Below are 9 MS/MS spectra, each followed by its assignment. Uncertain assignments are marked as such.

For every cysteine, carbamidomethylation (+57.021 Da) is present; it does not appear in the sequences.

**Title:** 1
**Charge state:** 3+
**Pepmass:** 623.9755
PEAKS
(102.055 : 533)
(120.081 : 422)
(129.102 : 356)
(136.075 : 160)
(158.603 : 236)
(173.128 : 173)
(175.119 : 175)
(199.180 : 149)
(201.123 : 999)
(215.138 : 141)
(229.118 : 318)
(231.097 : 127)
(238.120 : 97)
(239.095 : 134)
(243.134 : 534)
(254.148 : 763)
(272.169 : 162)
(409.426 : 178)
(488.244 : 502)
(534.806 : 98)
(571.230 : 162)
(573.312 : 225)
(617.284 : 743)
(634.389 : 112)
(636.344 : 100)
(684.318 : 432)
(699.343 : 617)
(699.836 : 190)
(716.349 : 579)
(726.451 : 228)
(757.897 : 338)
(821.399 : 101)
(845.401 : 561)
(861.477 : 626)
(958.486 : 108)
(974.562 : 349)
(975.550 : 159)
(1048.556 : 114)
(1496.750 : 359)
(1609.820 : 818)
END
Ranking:
#1 DLPSAGEEILEVESEPR (confidence 0.99)
Neutral mass: 1868.905 Da
Annotation: y1 (175.12), y2 (272.17), y4 (488.24), y5 (617.28), y6 (716.35), y7 (845.40), y8 (958.49), y15++ (821.40), b2 (229.12), y6-NH3 (699.34), a2 (201.12), int(PSAGEE) (571.23), imm E (102.06)

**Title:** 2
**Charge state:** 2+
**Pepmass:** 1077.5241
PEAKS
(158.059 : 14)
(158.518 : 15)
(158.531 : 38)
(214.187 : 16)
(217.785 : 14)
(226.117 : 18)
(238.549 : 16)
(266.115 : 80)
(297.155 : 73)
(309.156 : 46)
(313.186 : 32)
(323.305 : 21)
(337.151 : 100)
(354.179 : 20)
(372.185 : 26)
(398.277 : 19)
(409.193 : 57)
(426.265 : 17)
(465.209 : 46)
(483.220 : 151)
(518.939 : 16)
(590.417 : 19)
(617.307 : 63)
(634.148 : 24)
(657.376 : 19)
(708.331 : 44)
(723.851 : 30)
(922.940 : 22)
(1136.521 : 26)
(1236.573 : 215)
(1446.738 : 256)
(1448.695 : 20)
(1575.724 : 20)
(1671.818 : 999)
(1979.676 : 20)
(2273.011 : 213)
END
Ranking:
#1 EGPAQPGAPLPTFCWEQIR (confidence 0.60)
Neutral mass: 2153.034 Da
Annotation: y9 (1236.57), y11 (1446.74), y11++ (723.85), y14 (1671.82), b5 (483.22), b8 (708.33), b3-H2O (266.12), b4-H2O (337.15), b5-H2O (465.21), int(QP) (226.12), int(PAQ) (297.16)

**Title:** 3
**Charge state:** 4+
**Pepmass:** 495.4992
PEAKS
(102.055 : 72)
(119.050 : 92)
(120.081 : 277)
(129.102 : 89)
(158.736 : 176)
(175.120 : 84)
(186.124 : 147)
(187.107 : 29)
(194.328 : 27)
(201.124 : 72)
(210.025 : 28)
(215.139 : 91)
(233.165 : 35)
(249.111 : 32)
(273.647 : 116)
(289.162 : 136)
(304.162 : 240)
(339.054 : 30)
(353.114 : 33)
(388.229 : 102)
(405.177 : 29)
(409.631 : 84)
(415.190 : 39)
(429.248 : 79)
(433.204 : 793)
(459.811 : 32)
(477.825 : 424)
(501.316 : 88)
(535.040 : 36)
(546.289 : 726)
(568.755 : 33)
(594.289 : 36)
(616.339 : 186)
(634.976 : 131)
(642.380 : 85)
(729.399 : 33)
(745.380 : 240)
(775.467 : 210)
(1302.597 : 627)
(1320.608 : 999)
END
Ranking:
#1 ELKKWDEFEDILEER (confidence 0.90)
Neutral mass: 1977.968 Da
Annotation: y1 (175.12), y2 (304.16), y3 (433.20), y4 (546.29), y4++ (273.65), b10 (1320.61), y3-H2O (415.19), b9-H2O++ (594.29), b10-H2O (1302.60), a1 (102.06), a2 (215.14), imm F (120.08)

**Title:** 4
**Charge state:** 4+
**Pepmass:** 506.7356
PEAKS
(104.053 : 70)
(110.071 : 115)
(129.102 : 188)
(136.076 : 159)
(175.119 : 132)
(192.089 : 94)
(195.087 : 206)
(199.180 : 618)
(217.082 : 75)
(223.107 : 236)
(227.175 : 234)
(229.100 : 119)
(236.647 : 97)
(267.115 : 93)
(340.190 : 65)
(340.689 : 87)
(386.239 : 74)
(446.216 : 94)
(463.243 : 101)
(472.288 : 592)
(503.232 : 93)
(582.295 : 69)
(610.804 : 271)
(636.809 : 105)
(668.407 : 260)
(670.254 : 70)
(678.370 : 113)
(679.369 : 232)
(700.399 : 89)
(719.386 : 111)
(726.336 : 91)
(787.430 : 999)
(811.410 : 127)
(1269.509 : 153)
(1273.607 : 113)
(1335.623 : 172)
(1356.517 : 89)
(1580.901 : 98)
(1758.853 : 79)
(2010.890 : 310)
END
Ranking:
#1 GHPPGQDDGGGDHEPVPSLR (confidence 0.90)
Neutral mass: 2022.913 Da
Annotation: y1 (175.12), y4 (472.29), y4++ (236.65), y6 (668.41), y11++ (582.30), y12++ (610.80), y13 (1335.62), b2 (195.09), b5 (446.22), b14 (1356.52), b14-NH3++ (670.25), imm H (110.07)

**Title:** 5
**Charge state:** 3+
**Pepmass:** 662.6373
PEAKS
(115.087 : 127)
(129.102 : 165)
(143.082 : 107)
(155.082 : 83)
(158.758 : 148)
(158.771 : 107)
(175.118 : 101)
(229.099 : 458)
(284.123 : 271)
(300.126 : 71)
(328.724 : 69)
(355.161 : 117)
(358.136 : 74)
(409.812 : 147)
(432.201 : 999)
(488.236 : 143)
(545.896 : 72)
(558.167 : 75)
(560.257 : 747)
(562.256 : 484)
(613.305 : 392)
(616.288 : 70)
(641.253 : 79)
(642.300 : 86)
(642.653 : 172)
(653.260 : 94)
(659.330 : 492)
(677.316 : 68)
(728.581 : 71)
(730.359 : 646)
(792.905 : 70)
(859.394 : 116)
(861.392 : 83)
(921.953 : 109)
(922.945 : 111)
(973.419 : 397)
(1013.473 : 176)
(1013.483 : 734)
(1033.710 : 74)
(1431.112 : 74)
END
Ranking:
#1 TGTQEVGGQDPGEAVQPCR (confidence 0.90)
Neutral mass: 1984.890 Da
Annotation: y1 (175.12), y3 (432.20), y4 (560.26), y5 (659.33), y6 (730.36), y7 (859.39), y9 (1013.48), b6 (616.29), b10 (973.42), y5-NH3 (642.30), int(PG) (155.08), int(PGE) (284.12), int(PGEA) (355.16), int(GGQD) (358.14)

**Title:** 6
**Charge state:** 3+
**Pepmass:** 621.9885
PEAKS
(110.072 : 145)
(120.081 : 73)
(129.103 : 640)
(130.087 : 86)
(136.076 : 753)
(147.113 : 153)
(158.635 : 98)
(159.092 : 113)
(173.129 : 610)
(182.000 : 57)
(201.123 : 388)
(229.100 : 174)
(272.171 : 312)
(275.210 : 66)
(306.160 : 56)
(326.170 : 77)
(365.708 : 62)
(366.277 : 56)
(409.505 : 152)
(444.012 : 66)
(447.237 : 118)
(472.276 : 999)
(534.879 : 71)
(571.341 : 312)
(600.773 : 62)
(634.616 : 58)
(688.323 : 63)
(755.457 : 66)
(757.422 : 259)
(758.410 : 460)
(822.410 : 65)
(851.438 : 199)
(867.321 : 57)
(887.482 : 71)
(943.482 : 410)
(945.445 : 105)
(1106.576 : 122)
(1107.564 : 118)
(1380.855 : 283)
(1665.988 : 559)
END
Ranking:
#1 KKEADSVYGEWVPVEK (confidence 0.90)
Neutral mass: 1862.944 Da
Annotation: y1 (147.11), y4 (472.28), y5 (571.34), y6 (757.42), y8 (943.48), b2++ (129.10), b7 (758.41), y1-NH3 (130.09), b12-NH3++ (688.32), int(PVE) (326.17), imm Y (136.08), imm W (159.09)

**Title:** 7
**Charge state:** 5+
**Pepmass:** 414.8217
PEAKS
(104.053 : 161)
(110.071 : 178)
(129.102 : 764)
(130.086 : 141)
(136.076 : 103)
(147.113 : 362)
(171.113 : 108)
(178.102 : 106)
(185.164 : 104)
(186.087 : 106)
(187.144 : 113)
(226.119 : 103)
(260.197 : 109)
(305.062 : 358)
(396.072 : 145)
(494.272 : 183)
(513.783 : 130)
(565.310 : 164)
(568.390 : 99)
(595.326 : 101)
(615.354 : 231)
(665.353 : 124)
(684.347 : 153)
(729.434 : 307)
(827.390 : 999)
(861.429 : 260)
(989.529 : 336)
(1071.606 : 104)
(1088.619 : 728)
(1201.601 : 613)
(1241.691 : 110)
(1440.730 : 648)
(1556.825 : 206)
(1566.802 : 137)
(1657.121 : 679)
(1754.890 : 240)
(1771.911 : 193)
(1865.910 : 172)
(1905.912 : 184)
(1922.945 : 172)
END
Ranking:
#1 IGQTNVQKPDKHEGFMLK (confidence 0.99)
Neutral mass: 2069.072 Da
Annotation: y1 (147.11), y2 (260.20), y5 (595.33), y7 (861.43), y8 (989.53), y10 (1201.60), y11++ (665.35), y13 (1556.83), y15 (1771.91), b2 (171.11), y1-H2O (129.10), y1-NH3 (130.09), y12-NH3 (1440.73), y15-NH3 (1754.89), imm M (104.05), imm H (110.07)

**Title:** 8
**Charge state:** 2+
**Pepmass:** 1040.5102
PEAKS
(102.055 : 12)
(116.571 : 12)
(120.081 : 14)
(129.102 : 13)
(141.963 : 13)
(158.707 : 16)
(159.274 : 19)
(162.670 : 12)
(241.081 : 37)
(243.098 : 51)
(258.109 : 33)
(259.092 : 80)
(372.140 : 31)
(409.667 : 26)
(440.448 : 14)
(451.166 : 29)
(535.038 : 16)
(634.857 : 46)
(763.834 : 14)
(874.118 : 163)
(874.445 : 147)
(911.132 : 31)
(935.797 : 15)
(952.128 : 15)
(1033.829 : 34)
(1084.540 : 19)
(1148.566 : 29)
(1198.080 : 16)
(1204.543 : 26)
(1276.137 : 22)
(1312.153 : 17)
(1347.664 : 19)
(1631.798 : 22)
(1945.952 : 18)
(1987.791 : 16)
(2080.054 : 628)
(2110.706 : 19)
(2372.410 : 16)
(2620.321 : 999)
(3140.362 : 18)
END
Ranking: unknown
Neutral mass: 2079.006 Da

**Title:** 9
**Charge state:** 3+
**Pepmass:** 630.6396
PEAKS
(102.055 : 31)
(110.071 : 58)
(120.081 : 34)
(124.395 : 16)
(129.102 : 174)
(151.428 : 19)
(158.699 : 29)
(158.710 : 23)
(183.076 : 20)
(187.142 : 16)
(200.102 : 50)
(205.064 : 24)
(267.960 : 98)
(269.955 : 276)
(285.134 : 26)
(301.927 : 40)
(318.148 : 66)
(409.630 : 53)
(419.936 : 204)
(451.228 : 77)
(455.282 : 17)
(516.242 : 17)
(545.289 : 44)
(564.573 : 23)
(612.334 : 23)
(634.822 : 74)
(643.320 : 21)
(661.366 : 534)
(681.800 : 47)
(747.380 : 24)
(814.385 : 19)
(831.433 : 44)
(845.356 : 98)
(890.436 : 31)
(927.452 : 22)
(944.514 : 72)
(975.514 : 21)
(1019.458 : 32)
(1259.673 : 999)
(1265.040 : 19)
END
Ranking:
#1 TKGPCVVEENDPIFER (confidence 0.75)
Neutral mass: 1888.897 Da
Annotation: y3 (451.23), y5 (661.37), y7 (890.44), b6 (643.32), imm E (102.06), imm F (120.08)

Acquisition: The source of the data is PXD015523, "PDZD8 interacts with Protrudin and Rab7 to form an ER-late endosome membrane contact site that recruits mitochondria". The material is from Homo sapiens. The study identifies interaction partners of the ER protein PDZD8 and of Protrudin (ZFYVE27) to characterise an ER–late endosome membrane contact site. Endogenous proteins were immunoprecipitated from crosslinked HCT116 cells with anti-PDZD8 or anti-Protrudin antibodies, or without antibody as control, in three biological replicates each, and analysed by label-free mass spectrometry. DSP-crosslinked HCT116 lysates; antibody pull-down on protein G magnetic beads, on-column trypsin digestion, C18 StageTips; 50 cm PepMap column, 140 min gradient, Q Exactive Plus, data-dependent top-10 HCD; MaxQuant/Andromeda peak lists. The digestion used trypsin. Data acquired on Q Exactive Plus. Charge deconvolution was applied to those fragments whose charge was readable.